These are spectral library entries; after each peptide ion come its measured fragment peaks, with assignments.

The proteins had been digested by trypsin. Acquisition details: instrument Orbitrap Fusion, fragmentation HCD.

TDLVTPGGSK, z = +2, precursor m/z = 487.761
120.08 | 71
129.07 | 103
129.10 | 315 = y1-H2O
130.09 | 84 = y1-NH3
136.08 | 42
145.10 | 127
147.11 | 162 = y1
155.08 | 34 = internal PG
157.13 | 50
171.08 | 190
173.06 | 26
173.09 | 71
173.13 | 36 = internal VT-CO
173.39 | 34
175.12 | 95
180.10 | 96
182.13 | 28
183.11 | 183 = internal VT-H2O
185.13 | 72
185.16 | 162 = internal LV-CO
189.09 | 264 = a2
199.11 | 33 = internal TP
201.12 | 421 = internal VT
204.13 | 163
211.11 | 53
212.10 | 34 = internal PGG
213.16 | 73 = internal LV
215.14 | 36
217.08 | 627 = b2
228.13 | 36
228.17 | 25
229.12 | 97 = internal DL
234.15 | 26 = y2
235.15 | 26
239.11 | 25
244.13 | 53
258.14 | 34
275.17 | 28
276.16 | 52
284.16 | 70
291.17 | 54 = y3
294.14 | 78
296.20 | 28 = internal LVT-H2O
299.14 | 40 = internal PGGS
302.17 | 44 = a3
303.20 | 153
312.16 | 140 = b3-H2O
313.15 | 26 = internal TPGG
314.21 | 31 = internal LVT
317.15 | 33
319.20 | 50
330.17 | 268 = b3
337.19 | 50
348.19 | 103 = y4
365.18 | 31
370.72 | 24 = y8-H2O²⁺
373.17 | 51
374.70 | 67
375.17 | 51
383.19 | 30
383.23 | 96
390.20 | 95
400.18 | 25
401.24 | 30 = a4
411.23 | 25 = b4-H2O
423.70 | 25
423.73 | 31
427.23 | 88 = y5-H2O
429.24 | 28 = b4
438.25 | 35
445.24 | 999 = y5
445.28 | 30
451.52 | 26
454.06 | 24
456.26 | 86
470.24 | 45
478.23 | 36
479.24 | 87 = prec-NH3²⁺
502.26 | 80
503.28 | 118
522.30 | 30
528.28 | 107 = y6-H2O
546.29 | 745 = y6
555.32 | 27
567.32 | 35
574.32 | 277
612.29 | 32
627.35 | 54
639.29 | 26
645.36 | 607 = y7
712.33 | 52
712.41 | 93
716.35 | 33
731.40 | 24
740.33 | 25
740.43 | 40 = y8-H2O
746.40 | 220
748.40 | 155
758.44 | 330 = y8
873.47 | 112 = y9
Probability correct: 99%

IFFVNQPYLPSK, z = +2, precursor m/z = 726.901
120.08 | 512 = Imm-F
129.10 | 112 = y1-H2O
130.09 | 57 = y1-NH3
136.08 | 243 = Imm-Y
138.05 | 28
143.12 | 26
147.11 | 179 = y1
157.13 | 24
159.09 | 32
169.10 | 30
169.13 | 44
171.11 | 35
173.13 | 37
173.39 | 40
175.12 | 59
183.15 | 24
185.09 | 55 = internal PS
185.16 | 140
187.11 | 30
187.14 | 26
197.13 | 49
199.18 | 39
201.12 | 66
213.16 | 125
214.12 | 44 = internal VN
215.14 | 36
216.13 | 25 = y2-H2O
219.15 | 190 = internal FV-CO
223.11 | 28
226.12 | 34 = internal QP
228.13 | 36
229.12 | 26
233.13 | 42 = internal PY-CO
233.16 | 737 = a2
234.14 | 122 = y2
243.11 | 118 = internal NQ
244.13 | 28
244.17 | 38
247.14 | 85 = internal FV
249.12 | 70
249.16 | 86 = internal YL-CO
251.07 | 30
251.10 | 45
261.12 | 69 = internal PY
261.16 | 753 = b2
267.13 | 28
267.15 | 90 = internal FF-CO
277.15 | 33 = internal YL
286.14 | 24
295.14 | 103 = internal FF
313.19 | 85 = y3-H2O
331.20 | 999 = y3
342.18 | 55 = internal VNQ
343.16 | 31
361.19 | 53 = internal FVN
363.21 | 78
374.21 | 87 = internal PYL
375.20 | 29
378.21 | 35
394.21 | 50 = internal FFV
408.23 | 318 = b3
444.28 | 151 = y4
456.24 | 31
479.30 | 38 = a4
489.25 | 72 = internal FVNQ
503.22 | 36 = internal NQPY
507.29 | 33 = b4
508.25 | 26 = internal FFVN
522.77 | 28
523.27 | 40
576.31 | 47
599.28 | 38
607.34 | 37 = y5
616.31 | 90
619.80 | 24
636.31 | 36
704.40 | 611 = y6
715.37 | 47
732.37 | 35 = b6-NH3
749.40 | 32 = b6
814.44 | 47 = y7-H2O
815.44 | 110 = y7-NH3
832.46 | 72 = y7
833.45 | 24
848.42 | 32
862.45 | 69
929.47 | 48 = y8-NH3
946.50 | 379 = y8
1028.53 | 31 = y9-NH3
1044.54 | 26
1045.57 | 290 = y9
1056.53 | 30
1061.51 | 54
1125.51 | 53
1126.51 | 69
1174.61 | 49
1175.61 | 99 = y10-NH3
1192.63 | 397 = y10
1239.59 | 26
1339.70 | 28 = y11
Probability correct: 99%

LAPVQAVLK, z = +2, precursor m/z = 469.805
120.08 | 86
129.10 | 176 = y1-H2O
130.09 | 104 = y1-NH3
136.07 | 14
136.08 | 205
141.10 | 17 = internal AP-CO
143.12 | 38 = internal AV-CO
145.10 | 16
147.11 | 185 = y1
157.13 | 301 = a2
158.09 | 15
159.08 | 15
167.08 | 25
169.10 | 21 = internal AP
169.13 | 342 = internal PV-CO
169.14 | 18
171.11 | 32 = internal AV
173.09 | 16
173.13 | 20
173.39 | 29
175.12 | 109
185.09 | 26
185.13 | 156 = b2
185.16 | 227 = internal VL-CO
186.12 | 34
187.11 | 15
187.14 | 48
197.13 | 157 = internal PV
199.18 | 29
200.10 | 26 = internal QA
201.12 | 24
213.16 | 49 = internal VL
215.14 | 25
227.18 | 15
228.13 | 15 = internal VQ
233.13 | 15
234.15 | 21
235.14 | 17
246.18 | 37
247.11 | 47
249.16 | 54
258.14 | 15
260.20 | 89 = y2
265.12 | 57
266.15 | 31
277.15 | 25
288.20 | 19
292.13 | 14
299.17 | 92 = internal VQA
325.19 | 142 = internal PVQ
333.21 | 20
350.14 | 14
358.14 | 15
359.26 | 36 = y3
361.20 | 18
368.23 | 16
369.23 | 18 = y7-NH3²⁺
369.73 | 24
373.21 | 16
376.15 | 32
377.74 | 999 = y7²⁺
377.77 | 19
396.22 | 232 = internal APVQ
398.24 | 14 = internal VQAV
401.71 | 16
412.26 | 42 = internal QAVL
420.19 | 19
426.23 | 20
430.27 | 210
430.30 | 97 = y4
436.22 | 15
437.22 | 14
443.23 | 50
467.30 | 35
495.29 | 160 = internal PVQAV
505.25 | 14
508.25 | 14
540.35 | 49
541.33 | 102 = y5-NH3
549.30 | 22
550.29 | 14
558.36 | 335 = y5
565.27 | 97
566.77 | 14
597.41 | 19
608.38 | 43 = internal PVQAVL
623.31 | 24
644.40 | 31
657.43 | 252 = y6
662.38 | 51 = b7-NH3
678.07 | 14
723.40 | 17
726.40 | 14
728.34 | 293
754.48 | 361 = y7
764.45 | 21
823.44 | 14
825.51 | 19 = y8
827.40 | 55
914.40 | 16
Probability correct: 99%

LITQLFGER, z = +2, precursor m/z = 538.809
120.08 | 36 = Imm-F
129.10 | 20
130.07 | 15
130.09 | 14
136.08 | 43
147.11 | 21
157.13 | 46
162.08 | 27
170.11 | 13
173.39 | 46
175.12 | 123 = y1
185.13 | 15
195.08 | 17
197.13 | 26 = internal IT-H2O
199.18 | 999 = a2
201.12 | 23
207.11 | 14
212.10 | 19 = internal TQ-H2O
215.14 | 97 = internal IT
221.13 | 11
227.10 | 12
227.18 | 488 = b2
230.11 | 148 = internal TQ
241.08 | 12
242.15 | 13 = internal QL
243.13 | 57
244.17 | 28
257.16 | 13
259.09 | 11
261.13 | 11
274.19 | 12
275.19 | 12
292.85 | 11
301.06 | 14
304.16 | 15 = y2
325.19 | 26 = internal ITQ-H2O
327.24 | 18
328.22 | 39 = b3
330.22 | 11
340.26 | 17
343.20 | 40 = internal ITQ
353.18 | 13
361.18 | 93 = y3
366.20 | 22 = y6-H2O²⁺
367.37 | 11
386.68 | 37
408.70 | 12
416.72 | 18 = y7-H2O²⁺
417.21 | 19 = y7-NH3²⁺
425.23 | 13
425.62 | 11
425.73 | 19 = y7²⁺
434.16 | 11
438.27 | 15 = b4-H2O
456.28 | 14 = b4
459.02 | 13
473.26 | 28 = y8-H2O²⁺
473.69 | 11
478.28 | 122
481.77 | 12
487.26 | 11
491.22 | 29 = y4-NH3
508.25 | 247 = y4
523.89 | 14
529.80 | 46 = prec-H2O²⁺
579.25 | 11
589.31 | 12
607.32 | 211
614.04 | 12
618.03 | 12
621.33 | 298 = y5
643.53 | 12
648.79 | 13
672.67 | 11
713.06 | 11
718.35 | 20
721.37 | 12
731.38 | 13 = y6-H2O
732.36 | 37 = y6-NH3
733.12 | 11
735.25 | 12
736.36 | 299
749.39 | 131 = y6
757.36 | 13
807.42 | 12
821.16 | 11
832.43 | 16 = y7-H2O
833.41 | 21 = y7-NH3
849.45 | 595
850.44 | 972 = y7
851.54 | 14
860.43 | 20
877.38 | 11
882.75 | 11
892.47 | 18
893.48 | 20
896.34 | 12
962.53 | 128
973.71 | 11
1044.17 | 11
Probability correct: 85%
Other contenders: LLTQLFGER (10%)